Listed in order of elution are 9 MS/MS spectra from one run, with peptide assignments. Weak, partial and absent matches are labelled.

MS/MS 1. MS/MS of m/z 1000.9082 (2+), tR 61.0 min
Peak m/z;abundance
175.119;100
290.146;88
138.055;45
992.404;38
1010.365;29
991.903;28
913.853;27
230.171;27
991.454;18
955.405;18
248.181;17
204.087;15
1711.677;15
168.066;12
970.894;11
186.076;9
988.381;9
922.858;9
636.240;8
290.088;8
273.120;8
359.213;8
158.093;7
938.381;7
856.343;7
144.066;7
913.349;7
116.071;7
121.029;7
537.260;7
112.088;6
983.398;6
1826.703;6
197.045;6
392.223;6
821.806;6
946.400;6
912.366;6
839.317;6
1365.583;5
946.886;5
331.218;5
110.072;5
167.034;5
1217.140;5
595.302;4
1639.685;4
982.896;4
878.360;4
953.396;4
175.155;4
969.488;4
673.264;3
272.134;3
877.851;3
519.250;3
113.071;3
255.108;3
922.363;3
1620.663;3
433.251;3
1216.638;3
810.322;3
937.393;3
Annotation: no ion series assigned
Proposed peptides: unassigned

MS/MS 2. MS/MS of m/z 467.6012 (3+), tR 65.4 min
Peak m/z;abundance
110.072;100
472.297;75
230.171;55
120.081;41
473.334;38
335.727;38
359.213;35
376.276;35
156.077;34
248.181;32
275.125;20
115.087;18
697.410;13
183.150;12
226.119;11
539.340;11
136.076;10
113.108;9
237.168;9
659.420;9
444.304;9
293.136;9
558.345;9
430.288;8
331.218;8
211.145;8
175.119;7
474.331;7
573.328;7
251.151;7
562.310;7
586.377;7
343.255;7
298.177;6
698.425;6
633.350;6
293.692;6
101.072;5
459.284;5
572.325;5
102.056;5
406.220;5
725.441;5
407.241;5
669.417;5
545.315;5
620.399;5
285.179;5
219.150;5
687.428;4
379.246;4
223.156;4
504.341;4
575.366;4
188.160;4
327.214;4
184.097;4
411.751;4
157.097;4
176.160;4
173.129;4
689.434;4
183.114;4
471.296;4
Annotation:
110.072,imm H
472.297,b2
230.171,cleaved tag
359.213,b1
156.077,y1
275.125,y2-H2O
697.410,b4
444.304,a2
293.136,y2
331.218,a1
562.310,y5
633.350,y6
101.072,imm Q
102.056,imm E
406.220,y3
407.241,int. GVLH
669.417,a4
Proposed peptides:
1. (tmt)-ELPQAAGVLHH 0.99
Formula: C60[13C]4H102N17[15N]O17; Precursor error: +3.1 ppm; Backbone bonds with an ion: 8 of 10; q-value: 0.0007; Residues the ladder does not order: P3-Q4, G7-V8

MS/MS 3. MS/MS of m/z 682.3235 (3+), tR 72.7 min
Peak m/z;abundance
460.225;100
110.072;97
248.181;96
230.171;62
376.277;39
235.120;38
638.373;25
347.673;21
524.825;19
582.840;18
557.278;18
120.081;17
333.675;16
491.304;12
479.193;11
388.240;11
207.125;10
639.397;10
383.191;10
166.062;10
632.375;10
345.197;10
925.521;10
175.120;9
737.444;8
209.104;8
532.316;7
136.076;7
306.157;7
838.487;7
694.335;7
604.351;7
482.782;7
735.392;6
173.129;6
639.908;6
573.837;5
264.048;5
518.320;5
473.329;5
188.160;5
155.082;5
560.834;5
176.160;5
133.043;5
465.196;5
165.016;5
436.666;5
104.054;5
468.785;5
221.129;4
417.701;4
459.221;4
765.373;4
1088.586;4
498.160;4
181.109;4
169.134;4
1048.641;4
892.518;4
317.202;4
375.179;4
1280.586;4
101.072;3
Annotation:
460.225,b2
110.072,imm H
230.171,cleaved tag
376.277,y1
638.373,y3
120.081,imm F
491.304,y2
345.197,b1
925.521,y6
737.444,y4
136.076,imm Y
838.487,y5
133.043,imm C(cam)
1088.586,y7
317.202,a1
Proposed peptides:
1. (tmt)-DDQ(deam)HAC(cam)YSTVFDK(tmt) 0.80
2. (tmt)-DDQHAC(cam)YSTVFDK(tmt) as its M+1 isotope 0.15
Either deamidation, or the instrument picked a heavier isotope.

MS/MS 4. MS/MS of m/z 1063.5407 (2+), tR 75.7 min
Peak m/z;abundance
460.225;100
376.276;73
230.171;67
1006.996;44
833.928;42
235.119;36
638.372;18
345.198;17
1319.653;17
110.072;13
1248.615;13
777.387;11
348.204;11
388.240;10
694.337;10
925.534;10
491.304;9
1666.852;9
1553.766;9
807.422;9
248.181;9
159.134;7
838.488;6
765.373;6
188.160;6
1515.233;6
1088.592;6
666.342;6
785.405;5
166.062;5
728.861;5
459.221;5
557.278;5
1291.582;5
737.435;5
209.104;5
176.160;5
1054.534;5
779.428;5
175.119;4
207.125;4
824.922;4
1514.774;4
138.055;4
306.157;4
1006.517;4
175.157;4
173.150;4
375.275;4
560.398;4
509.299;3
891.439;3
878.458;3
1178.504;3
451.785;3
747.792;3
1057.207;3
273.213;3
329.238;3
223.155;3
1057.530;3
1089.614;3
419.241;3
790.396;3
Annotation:
460.225,b2
230.171,cleaved tag
833.928,y12++
345.198,b1
110.072,imm H
694.337,b4
1666.852,y12
765.373,b5
666.342,a4
785.405,y11++
557.278,b3
1054.534,prec-H2O++
824.922,y12-H2O++
306.157,int. PHA
891.439,y13++
Proposed peptides:
1. (tmt)-DDPHAC(cam)YSTVFDK(tmt)L 0.45

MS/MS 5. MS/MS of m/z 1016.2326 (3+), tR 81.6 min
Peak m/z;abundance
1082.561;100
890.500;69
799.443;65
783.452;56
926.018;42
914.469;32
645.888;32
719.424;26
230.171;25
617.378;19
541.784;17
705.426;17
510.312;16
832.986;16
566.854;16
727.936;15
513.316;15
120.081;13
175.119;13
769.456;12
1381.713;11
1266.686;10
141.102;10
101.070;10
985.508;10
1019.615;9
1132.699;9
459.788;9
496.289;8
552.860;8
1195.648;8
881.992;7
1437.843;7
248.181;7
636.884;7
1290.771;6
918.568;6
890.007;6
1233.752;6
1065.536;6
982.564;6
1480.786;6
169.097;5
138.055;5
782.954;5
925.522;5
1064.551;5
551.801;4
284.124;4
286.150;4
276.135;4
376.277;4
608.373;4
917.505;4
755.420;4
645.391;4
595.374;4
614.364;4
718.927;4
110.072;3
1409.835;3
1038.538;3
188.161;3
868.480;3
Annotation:
1082.561,y10
890.500,b12++
799.443,y7
783.452,b10++
926.018,b13++
914.469,y8
645.888,b8++
719.424,b9++
230.171,cleaved tag
617.378,b7++
541.784,y10++
510.312,b5++
832.986,b11++
566.854,b6++
513.316,y4
120.081,imm F
175.119,y1
1381.713,y13
1266.686,y12
141.102,int. PA-CO
101.070,imm Q
985.508,y9
1019.615,b5
1132.699,b6
459.788,b4++
496.289,y4-NH3
1195.648,y11
881.992,b12-NH3++
1437.843,b9
636.884,b8-H2O++
1290.771,b8
918.568,b4
1233.752,b7
1065.536,y10-NH3
982.564,b14++
1480.786,y14
169.097,int. PA
1064.551,y20++
284.124,int. PAN(deam)
286.150,y2-NH3
276.135,int. FQ
608.373,b7-H2O++
917.505,b13-NH3++
614.364,y5
1409.835,a9
Proposed peptides:
1. (tmt)-TK(tmt)TETITGFQVDAIPAN(deam)GQTPIQR as its M+1 isotope 0.90
Formula: C128[13C]8H223N33[15N]2O43; Backbone bonds with an ion: 17 of 23; Residues the ladder does not order: T1-E4, G18-Q19, P21-Q23

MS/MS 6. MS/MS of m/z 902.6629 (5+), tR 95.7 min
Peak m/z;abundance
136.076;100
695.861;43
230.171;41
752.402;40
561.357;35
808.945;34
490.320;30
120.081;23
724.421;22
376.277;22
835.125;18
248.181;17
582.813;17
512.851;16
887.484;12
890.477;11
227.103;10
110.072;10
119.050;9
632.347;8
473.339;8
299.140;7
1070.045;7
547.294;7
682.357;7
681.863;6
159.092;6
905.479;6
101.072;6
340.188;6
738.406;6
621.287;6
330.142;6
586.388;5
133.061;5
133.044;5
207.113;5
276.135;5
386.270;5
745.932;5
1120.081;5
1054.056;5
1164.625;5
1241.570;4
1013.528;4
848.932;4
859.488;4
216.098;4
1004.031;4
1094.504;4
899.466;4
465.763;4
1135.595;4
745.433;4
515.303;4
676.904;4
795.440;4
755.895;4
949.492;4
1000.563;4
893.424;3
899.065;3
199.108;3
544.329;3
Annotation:
136.076,imm Y
230.171,cleaved tag
120.081,imm F
376.277,y1
110.072,imm H
1070.045,b16++
159.092,imm W
905.479,b13++
101.072,imm Q
330.142,int. SQN
133.044,imm C(cam)
745.932,y8++ M+1
1054.056,y13++
848.932,b12++
859.488,y10++
1004.031,b15-H2O++
1135.595,y14++
745.433,y8++
676.904,y7++
795.440,b5
755.895,b11++
Proposed peptides:
1. (tmt)-AYSMLTITERDWLSQNVYTC(cam)QVEHNK(tmt)ETFQK(tmt) as its M+2 isotope 0.40
2. (tmt)-AYSMLTITERDWLSQ(deam)NVYTC(cam)QVEHNK(tmt)ETFQK(tmt) as its M+1 isotope 0.25
3. (tmt)-AYSMLTITERDWLSQN(deam)VYTC(cam)QVEHNK(tmt)ETFQK(tmt) as its M+1 isotope 0.20
4. (tmt)-AYSMLTITERDWLSQNVYTC(cam)Q(deam)VEHNK(tmt)ETFQK(tmt) as its M+1 isotope 0.05
Either deamidation, or the instrument picked a heavier isotope.

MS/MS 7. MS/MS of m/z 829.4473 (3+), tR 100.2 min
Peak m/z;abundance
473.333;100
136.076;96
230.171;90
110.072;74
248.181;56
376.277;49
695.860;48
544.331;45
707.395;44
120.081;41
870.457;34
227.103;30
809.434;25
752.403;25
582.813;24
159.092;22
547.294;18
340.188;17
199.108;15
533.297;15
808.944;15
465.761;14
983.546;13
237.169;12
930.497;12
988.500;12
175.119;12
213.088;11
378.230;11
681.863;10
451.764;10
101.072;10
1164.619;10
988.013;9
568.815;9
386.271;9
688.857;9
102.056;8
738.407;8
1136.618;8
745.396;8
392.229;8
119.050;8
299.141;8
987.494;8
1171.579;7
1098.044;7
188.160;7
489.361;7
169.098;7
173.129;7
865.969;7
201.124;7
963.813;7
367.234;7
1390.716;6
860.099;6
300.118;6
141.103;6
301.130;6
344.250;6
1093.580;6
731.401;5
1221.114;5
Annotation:
136.076,imm Y
230.171,cleaved tag
110.072,imm H
376.277,y1
695.860,b9++
544.331,y3
707.395,y4
120.081,imm F
870.457,y5
227.103,int. PE
752.403,b10++
582.813,b7++
547.294,b6++
340.188,int. PEL
199.108,int. PE-CO
808.944,b11++
465.761,b5++
983.546,y6
1164.619,b7
386.271,b1
102.056,imm E
1136.618,a7
392.229,b4++
169.098,int. AP
1390.716,b9
141.103,int. AP-CO
1093.580,b6
Proposed peptides:
1. (tmt)-RHPYFYAPELLYYAN(-nh3)K(tmt) 0.75

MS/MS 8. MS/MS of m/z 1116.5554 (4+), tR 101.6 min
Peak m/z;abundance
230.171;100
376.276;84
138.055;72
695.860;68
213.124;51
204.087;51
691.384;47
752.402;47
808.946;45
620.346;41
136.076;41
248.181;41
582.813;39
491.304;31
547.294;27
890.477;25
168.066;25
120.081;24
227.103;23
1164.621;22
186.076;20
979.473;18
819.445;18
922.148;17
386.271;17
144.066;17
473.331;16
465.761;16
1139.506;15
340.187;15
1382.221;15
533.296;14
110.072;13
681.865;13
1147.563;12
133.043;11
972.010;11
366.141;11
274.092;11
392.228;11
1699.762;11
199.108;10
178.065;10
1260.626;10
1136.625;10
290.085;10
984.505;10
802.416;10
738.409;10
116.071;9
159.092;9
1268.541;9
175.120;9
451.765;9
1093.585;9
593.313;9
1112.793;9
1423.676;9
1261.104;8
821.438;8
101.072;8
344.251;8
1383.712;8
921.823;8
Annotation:
230.171,cleaved tag
376.276,y1
695.860,b9++
691.384,y4
752.402,b10++
808.946,b11++
620.346,y3
136.076,imm Y
582.813,b7++
491.304,y2
547.294,b6++
890.477,b12++
120.081,imm F
227.103,int. PE
1164.621,b7
979.473,y6
819.445,y5
386.271,b1
465.761,b5++
1139.506,y7
340.187,int. PEL
1382.221,b18++
110.072,imm H
133.043,imm C(cam)
972.010,b13++
392.228,b4++
1699.762,y12
199.108,int. PE-CO
1136.625,a7
802.416,y5-NH3
1268.541,y8
1093.585,b6
1423.676,y19++
101.072,imm Q
921.823,b18+++
Proposed peptides:
1. (tmt)-RHPYFYAPELLYYANK(tmt)YN(deam)GVFQEC(cam)C(cam)QAEDK(tmt) as its M+1 isotope 0.80
2. (tmt)-RHPYFYAPELLYYAN(deam)K(tmt)YNGVFQEC(cam)C(cam)QAEDK(tmt) as its M+1 isotope 0.05

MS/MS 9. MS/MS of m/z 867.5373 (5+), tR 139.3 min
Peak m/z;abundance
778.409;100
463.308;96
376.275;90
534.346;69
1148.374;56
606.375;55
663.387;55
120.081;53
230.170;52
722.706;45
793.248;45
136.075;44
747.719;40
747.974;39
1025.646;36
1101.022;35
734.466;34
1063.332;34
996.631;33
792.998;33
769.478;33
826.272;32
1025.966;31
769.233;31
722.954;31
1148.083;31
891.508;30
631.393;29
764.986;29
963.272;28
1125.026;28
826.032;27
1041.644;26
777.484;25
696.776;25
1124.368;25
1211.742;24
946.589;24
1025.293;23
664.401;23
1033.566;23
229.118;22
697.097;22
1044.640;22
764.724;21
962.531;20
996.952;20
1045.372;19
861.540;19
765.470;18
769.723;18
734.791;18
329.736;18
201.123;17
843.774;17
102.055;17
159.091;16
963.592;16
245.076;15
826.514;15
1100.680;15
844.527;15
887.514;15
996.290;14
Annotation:
778.409,y5
463.308,y2
376.275,y1
534.346,y3
606.375,b7++
663.387,y4
230.170,cleaved tag
1101.022,b24+++ M+1
734.466,b16+++
996.631,b21+++ M+1
891.508,y6
631.393,b13+++
963.272,b20+++
777.484,b17+++
696.776,b15+++
1124.368,b25+++
1211.742,b7
946.589,b13++
1025.293,b22+++
1033.566,y8
229.118,int. DL
1044.640,b15++
962.531,y7
329.736,b2++
201.123,int. SL
102.055,imm E
245.076,int. ED
1100.680,b24+++
996.290,b21+++
Proposed peptides:
1. (tmt)-AK(tmt)PVLEDLRQGLLPVLESLK(tmt)VSILAAIDEASK(tmt) as its M+1 isotope 0.98
Formula: C186[13C]16H347N43[15N]4O55; Backbone bonds with an ion: 17 of 31; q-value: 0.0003; Residues the ladder does not order: A1-K2, P3-D7, L8-L13, P14-V15, S18-K20

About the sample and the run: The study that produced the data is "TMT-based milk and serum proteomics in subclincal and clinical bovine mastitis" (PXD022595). Organism of origin: Bos taurus. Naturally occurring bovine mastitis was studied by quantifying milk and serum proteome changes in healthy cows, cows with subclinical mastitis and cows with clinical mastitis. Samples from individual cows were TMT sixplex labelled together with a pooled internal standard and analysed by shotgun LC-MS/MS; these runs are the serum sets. Sample details: material: serum. Proteins were cut into peptides with trypsin. Run on Q Exactive.